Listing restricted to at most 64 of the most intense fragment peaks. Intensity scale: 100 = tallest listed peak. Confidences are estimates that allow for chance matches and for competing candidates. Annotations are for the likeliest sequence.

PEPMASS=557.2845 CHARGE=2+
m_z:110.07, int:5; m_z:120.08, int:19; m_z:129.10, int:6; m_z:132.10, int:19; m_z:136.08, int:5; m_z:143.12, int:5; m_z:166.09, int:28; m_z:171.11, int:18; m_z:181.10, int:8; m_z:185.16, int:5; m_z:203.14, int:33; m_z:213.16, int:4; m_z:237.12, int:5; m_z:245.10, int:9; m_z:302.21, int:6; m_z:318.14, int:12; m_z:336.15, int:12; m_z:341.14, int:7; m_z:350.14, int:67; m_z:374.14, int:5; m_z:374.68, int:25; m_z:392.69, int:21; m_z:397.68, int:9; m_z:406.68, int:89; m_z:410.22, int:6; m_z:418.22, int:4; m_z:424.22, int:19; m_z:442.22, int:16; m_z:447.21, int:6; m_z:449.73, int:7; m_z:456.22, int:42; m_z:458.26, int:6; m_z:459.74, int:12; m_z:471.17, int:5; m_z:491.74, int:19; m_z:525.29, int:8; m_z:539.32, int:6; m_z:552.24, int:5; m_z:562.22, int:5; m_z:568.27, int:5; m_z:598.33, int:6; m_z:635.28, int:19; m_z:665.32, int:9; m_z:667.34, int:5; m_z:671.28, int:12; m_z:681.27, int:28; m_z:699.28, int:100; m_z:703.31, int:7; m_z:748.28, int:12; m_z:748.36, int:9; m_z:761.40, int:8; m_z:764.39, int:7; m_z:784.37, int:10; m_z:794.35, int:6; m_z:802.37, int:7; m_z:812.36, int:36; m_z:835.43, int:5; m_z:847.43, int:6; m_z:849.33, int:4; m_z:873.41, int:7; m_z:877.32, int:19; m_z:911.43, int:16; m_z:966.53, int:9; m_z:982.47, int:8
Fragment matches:
m/z 132.10: y1 +L
m/z 203.14: y2 +A
m/z 302.21: y3 +V
m/z 966.53: y9
m/z 245.10: b2 +M[Oxidation]P
m/z 374.14: b3 +E
m/z 562.22: b5 +TS
m/z 699.28: b6 +H
m/z 350.14: b6^2
m/z 812.36: b7 +I
m/z 406.68: b7^2
m/z 911.43: b8 +V
m/z 456.22: b8^2
m/z 982.47: b9 +A
m/z 491.74: b9^2
m/z 181.10: b2-CH4SO
m/z 635.28: b6-CH4SO
m/z 681.27: b6-H2O
m/z 341.14: b6-H2O^2
m/z 748.36: b7-CH4SO
m/z 794.35: b7-H2O
m/z 397.68: b7-H2O^2
m/z 847.43: b8-CH4SO
m/z 447.21: b8-H2O^2
m/z 671.28: a6
m/z 784.37: a7
m/z 525.29: precursor-CH4SO^2
m/z 143.12: VA-CO internal
m/z 171.11: VA internal
m/z 185.16: IV-CO internal
m/z 213.16: IV internal
m/z 552.24: PETSH internal
m/z 665.32: PETSHI internal
m/z 110.07: H immonium
Top hit: M[Oxidation]PETSHIVAL [secure, 99%]
Calculated monoisotopic mass: 1112.5536 Da; Mass error: +0.8 ppm; Explained intensity: 68%; From protein: Protein EVI2A (EVI2A, P22794); Observed mass: 1112.554 Da; Stretches of unproven order: T4-S5

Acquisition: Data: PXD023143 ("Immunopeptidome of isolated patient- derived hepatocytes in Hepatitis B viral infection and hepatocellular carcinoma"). Material from Homo sapiens was analysed. Sample conditions: extract: HLA-I bound peptides (immunoprecipitation). Keep in mind that nobody digested this sample with a protease before measuring it. Tandem mass spectra were obtained on Orbitrap Fusion Lumos by means of HCD fragmentation.